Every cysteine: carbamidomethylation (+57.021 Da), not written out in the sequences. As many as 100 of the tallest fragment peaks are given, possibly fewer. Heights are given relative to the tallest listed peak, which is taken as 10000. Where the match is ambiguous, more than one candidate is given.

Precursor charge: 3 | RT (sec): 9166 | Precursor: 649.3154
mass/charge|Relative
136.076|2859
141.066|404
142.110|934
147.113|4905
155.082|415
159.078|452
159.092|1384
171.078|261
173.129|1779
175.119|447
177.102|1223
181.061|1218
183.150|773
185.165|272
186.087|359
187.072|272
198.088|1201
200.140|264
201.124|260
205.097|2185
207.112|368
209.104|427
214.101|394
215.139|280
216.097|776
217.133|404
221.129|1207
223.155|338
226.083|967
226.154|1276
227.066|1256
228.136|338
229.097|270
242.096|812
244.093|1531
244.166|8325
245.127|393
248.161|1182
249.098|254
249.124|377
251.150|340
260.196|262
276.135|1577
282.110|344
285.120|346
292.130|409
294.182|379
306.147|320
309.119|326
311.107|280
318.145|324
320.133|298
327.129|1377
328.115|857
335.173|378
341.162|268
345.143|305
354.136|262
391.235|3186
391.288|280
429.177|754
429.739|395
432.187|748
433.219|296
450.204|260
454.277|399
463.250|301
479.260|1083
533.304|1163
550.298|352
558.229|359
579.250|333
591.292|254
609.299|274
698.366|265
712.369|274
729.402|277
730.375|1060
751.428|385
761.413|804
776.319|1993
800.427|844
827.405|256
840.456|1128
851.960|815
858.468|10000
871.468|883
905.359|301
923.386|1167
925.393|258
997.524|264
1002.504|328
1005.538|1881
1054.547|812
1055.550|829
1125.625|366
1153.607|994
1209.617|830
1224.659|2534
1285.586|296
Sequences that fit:
* QDTFSGTGFFPLDRETK, 99%
Precursor neutral mass: 1944.924 Da; Order not fixed by the main ion series: Q1-D2, F4-T7, G8-F9, L12-D13, R14-E15
Interpreted peaks: 147.11 = y1, 216.10 = a2, 226.08 = b2-H2O, 227.07 = b2-NH3, 244.09 = b2, 248.16 = y2, 292.13 = internal-FSG, 306.15 = internal-TGF, 327.13 = b3-H2O, 328.12 = b3-NH3, 345.14 = b3, 429.74 = y7(2+), 533.30 = y4, 761.41 = y6, 776.32 = b8-H2O, 840.46 = y7-H2O, 858.47 = y7, 923.39 = b9-H2O, 1005.54 = y8, 1209.62 = y10

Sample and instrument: The sample material stems from Homo sapiens. Experimental condition: material: cell line; strain: JHOS4. Enzymatic digestion was performed using trypsin. For these spectra the fragmentation method was HCD.